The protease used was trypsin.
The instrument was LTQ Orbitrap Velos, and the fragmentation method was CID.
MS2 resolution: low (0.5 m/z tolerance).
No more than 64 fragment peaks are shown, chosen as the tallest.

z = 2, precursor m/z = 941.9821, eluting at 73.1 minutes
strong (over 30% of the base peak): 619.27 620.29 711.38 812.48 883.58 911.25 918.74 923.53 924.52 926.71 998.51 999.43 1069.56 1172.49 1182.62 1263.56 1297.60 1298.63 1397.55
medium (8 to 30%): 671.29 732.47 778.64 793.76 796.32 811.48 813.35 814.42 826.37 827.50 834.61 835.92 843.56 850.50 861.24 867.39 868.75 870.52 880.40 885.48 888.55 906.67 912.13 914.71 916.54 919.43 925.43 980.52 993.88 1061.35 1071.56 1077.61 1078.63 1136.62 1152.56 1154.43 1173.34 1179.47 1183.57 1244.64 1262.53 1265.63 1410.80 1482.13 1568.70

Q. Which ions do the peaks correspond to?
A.
711.38: y6
812.48: y7 +T
883.58: y8 +A
998.51: y9 +D
1069.56: y10 +A
1182.62: y11 +L
1297.60: y12 +D
1410.80: y13 +I
827.50: y16++ +GDA
814.42: b8
885.48: b9 +A
1071.56: b11 +DA
1172.49: b12 +T
1568.70: b15 +PWI
980.52: y9-H2O
796.32: b8-H2O
867.39: b9-H2O
1154.43: b12-H2O
813.35: y7 iso1
999.43: y9 iso1
1173.34: b12 iso1
1183.57: y11 iso1
1298.63: y12 iso1

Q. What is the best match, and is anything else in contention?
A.
1) TQGDAIDLADATPWIAPK (confidence 0.99)

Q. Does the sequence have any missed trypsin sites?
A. Zero missed sites.

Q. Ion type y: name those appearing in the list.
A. y6, y7, y8, y9, y10, y11, y12, y13 and y16.

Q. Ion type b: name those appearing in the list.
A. b8, b9, b11, b12 and b15.

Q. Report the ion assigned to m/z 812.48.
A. m/z 812.48 is identified as y7, representing the last 7 residues (TPWIAPK), charge 1+.